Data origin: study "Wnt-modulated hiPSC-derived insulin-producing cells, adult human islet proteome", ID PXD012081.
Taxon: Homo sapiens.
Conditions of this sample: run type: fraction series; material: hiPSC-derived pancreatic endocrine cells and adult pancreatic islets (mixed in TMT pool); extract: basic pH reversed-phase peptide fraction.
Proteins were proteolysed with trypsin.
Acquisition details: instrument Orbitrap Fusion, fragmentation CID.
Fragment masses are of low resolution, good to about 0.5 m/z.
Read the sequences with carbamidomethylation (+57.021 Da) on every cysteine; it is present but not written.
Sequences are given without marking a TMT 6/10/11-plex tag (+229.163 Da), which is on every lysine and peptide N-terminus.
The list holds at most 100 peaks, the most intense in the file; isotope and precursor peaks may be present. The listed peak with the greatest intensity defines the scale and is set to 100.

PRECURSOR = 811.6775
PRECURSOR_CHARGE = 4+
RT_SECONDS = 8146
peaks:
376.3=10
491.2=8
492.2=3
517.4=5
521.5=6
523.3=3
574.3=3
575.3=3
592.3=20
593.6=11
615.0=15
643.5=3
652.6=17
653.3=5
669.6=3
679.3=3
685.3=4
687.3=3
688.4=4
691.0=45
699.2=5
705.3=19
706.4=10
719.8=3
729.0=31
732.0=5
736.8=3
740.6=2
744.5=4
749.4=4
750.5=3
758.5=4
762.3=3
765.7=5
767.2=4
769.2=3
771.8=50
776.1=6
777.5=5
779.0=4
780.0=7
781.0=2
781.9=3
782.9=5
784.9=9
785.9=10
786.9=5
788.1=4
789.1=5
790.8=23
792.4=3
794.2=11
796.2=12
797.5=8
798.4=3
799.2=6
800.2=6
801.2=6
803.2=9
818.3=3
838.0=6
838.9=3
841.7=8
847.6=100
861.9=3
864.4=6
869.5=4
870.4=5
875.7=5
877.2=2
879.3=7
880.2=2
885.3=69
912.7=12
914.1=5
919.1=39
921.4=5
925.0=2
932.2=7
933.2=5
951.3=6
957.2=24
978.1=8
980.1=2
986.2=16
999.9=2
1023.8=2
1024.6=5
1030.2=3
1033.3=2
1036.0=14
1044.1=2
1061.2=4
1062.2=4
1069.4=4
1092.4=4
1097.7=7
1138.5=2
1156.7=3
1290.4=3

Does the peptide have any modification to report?
Reportable modification: yes; oxidation on M3.

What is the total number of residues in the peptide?
Peptide length = 25 residues.

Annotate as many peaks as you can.
376.3 y3 +SNR; 491.2 y4 +D; 592.3 y5 +T; 705.3 y6 +I; 784.9 b11^2+; 615.0 b13^3+ +CN; 652.6 b14^3+ +L; 1036.0 b15^2+ +D; 691.0 b15^3+; 771.8 b17^3+ +LE; 885.3 b20^3+ +NLI; 957.2 b22^3+ +TD; 986.2 b23^3+ +S; 912.7 b13-H2O^2+ or b21-H2O^3+; 492.2 y4 iso1; 706.4 y6 iso1

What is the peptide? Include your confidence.
VAM[+15.9949]KHPSAVTACNLDLENLITDSNR
Match confidence: very high, 99%
Close rivals: none found

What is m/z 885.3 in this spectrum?
The ion b20^3+ gives the peak at m/z 885.3; it corresponds to the first 20 residues (VAMKHPSAVTACNLDLENLI), charge 3+.

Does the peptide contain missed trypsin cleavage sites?
Count: 1. Location: after K4.

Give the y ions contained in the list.
y3, y4, y5 and y6.

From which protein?
Coatomer subunit gamma-2 (COPG2, Q9UBF2), residues 314 to 338.